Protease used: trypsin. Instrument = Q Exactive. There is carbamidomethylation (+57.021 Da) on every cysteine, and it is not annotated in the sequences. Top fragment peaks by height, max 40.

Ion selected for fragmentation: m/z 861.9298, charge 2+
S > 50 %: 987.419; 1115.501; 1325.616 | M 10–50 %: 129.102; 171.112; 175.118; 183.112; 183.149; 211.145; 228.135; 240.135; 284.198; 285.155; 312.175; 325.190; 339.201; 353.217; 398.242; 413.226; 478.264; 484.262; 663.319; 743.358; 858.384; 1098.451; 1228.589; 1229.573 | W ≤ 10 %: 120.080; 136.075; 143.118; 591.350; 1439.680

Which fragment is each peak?
y1 +R: 175.12
y2 +H: 312.18
y3 +T: 413.23
y4 +A: 484.26
y6 +CV: 743.36
y7 +D: 858.38
y8 +E: 987.42
y9 +Q: 1115.50
y10 +L: 1228.59
y11 +P: 1325.62
y11 2+: 663.32
y12 +N: 1439.68
b2 +LG: 171.11
b3 +L: 284.20
b4 +N: 398.24
y9-NH3: 1098.45
b5-NH3: 478.26
b6-NH3: 591.35
a2: 143.12
internal-PL-CO: 183.15
internal-PL: 211.15
internal-LN: 228.14
internal-GLN: 285.16
internal-PLQ: 339.20

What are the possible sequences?
LGLNPLQEDCVATHR (0.99)

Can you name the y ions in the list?
y1, y2, y3, y4, y6, y7, y8, y9, y10, y11 and y12.

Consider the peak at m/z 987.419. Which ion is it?
What appears at m/z 987.419 is y8, namely the last 8 residues (EDCVATHR), charge 1+.